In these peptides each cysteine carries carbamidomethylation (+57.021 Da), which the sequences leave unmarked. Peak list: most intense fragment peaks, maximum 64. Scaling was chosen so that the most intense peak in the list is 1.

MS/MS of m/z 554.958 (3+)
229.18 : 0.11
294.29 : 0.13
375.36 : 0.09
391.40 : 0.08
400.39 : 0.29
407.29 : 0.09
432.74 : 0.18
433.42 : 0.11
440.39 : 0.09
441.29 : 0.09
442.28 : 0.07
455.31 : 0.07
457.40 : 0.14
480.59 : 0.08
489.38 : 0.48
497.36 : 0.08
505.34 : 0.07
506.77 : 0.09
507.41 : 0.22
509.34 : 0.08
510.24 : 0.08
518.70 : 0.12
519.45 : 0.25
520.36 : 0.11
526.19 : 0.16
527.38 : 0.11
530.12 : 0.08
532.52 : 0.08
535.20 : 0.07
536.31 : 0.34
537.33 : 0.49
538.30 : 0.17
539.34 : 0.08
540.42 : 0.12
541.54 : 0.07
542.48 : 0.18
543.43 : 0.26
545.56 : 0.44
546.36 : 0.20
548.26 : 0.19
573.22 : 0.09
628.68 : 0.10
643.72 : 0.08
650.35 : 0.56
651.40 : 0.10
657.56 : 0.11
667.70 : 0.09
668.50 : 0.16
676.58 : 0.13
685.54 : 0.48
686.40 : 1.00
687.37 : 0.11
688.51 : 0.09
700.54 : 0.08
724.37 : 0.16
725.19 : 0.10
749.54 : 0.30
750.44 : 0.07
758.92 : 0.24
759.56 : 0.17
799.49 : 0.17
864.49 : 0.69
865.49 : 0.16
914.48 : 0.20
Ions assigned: y(2) at 294.29 | y(6)(2+) at 375.36 | b(7)-H2O(2+) at 391.40 | b(7)(2+) at 400.39 | y(3) at 407.29 | y(7)(2+) at 432.74 | b(4)-NH3 at 441.29 | y(8)(2+) at 489.38 | b(9)(2+) at 507.41 | y(4) at 536.31 | y(9)(2+) at 545.56 | b(5) at 573.22 | y(5) at 650.35 | y(5) M+1 at 651.40 | b(12)-H2O(2+) at 676.58 | b(12)(2+) at 685.54 | b(6) at 686.40 | b(6) M+1 at 687.37 | y(6) at 749.54 | y(6) M+1 at 750.44 | b(13)(2+) or y(13)-H2O(2+) at 758.92 | b(7) at 799.49 | y(7) at 864.49 | y(7) M+1 at 865.49 | b(8) at 914.48
Candidate: QLESDILDVNEIFK
Probability: 99%
Calculated mass: 1661.8512 Da; Matched intensity: 58%; Cleavages seen: 8 of 13

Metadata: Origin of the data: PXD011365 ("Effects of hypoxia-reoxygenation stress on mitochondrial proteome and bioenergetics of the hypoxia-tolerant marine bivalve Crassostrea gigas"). Source species: Magallana gigas. Sample conditions: material: gill mitochondria; extract: phosphoprotein-enriched mitochondrial proteins. Digestion was done with trypsin. Fragment masses are of low resolution, good to about 0.5 m/z.